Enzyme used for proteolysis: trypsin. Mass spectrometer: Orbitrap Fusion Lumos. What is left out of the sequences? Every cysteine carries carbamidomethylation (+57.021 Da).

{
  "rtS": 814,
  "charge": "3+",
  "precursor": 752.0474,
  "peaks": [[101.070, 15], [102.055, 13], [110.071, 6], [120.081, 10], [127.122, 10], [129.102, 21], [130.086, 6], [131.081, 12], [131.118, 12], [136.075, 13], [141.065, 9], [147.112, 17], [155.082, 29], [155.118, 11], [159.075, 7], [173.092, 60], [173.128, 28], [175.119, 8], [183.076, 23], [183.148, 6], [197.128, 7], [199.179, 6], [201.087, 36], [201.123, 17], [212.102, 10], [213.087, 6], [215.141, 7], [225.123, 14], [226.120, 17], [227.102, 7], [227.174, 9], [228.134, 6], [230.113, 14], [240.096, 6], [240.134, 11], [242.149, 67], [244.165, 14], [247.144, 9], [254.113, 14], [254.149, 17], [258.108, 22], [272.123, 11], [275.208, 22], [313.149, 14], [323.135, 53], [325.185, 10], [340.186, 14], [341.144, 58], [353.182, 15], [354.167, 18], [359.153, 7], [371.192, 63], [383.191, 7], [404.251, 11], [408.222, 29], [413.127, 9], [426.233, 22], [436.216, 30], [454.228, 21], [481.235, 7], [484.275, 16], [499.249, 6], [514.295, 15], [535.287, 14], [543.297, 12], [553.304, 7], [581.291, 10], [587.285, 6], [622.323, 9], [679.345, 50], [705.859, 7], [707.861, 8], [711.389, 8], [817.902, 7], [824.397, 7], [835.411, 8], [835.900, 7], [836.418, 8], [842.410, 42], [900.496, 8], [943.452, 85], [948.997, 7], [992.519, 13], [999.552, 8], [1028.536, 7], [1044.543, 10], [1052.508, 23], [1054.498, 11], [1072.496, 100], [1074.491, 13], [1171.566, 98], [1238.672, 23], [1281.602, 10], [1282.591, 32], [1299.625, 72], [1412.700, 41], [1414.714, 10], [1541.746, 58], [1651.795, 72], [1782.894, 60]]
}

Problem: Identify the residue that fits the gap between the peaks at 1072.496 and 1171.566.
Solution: Gap of 99.070 observed, consistent with residue mass 99.068 for valine (V).

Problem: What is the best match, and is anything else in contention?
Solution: EAASILQELQVETYGSMEKK [99%]

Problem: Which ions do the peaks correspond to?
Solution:
y1	147.112
y2	275.208
y3	404.251
y4	535.287
y5	622.323
y6	679.345
y8	943.452
y9	1072.496
y10	1171.566
y11	1299.625
y13	1541.746
y14^2+	835.411
y15	1782.894
b2	201.087
b3	272.123
b4	359.153
b19^2+	1054.498
y1-H2O	129.102
y1-NH3	130.086
y7-H2O	824.397
y11-H2O	1281.602
y11-NH3	1282.591
y14-H2O	1651.795
b2-H2O	183.076
b3-H2O	254.113
b4-H2O	341.144
b5-H2O	454.228
a1	102.055
a2	173.092
internal-AS-CO	131.081
internal-AS-H2O	141.065
internal-AS	159.075
internal-SI-CO	173.128
internal-IL-CO	199.179
internal-SI	201.123
internal-AAS-H2O	212.102
internal-IL	227.174
internal-QV	228.134
internal-AAS	230.113
internal-QE-H2O	240.096
internal-LQ	242.149
internal-QE	258.108
internal-LQE-H2O	353.182
internal-LQE	371.192
internal-ILQE	484.275
internal-QELQ	499.249
Q immonium	101.070
Y immonium	136.075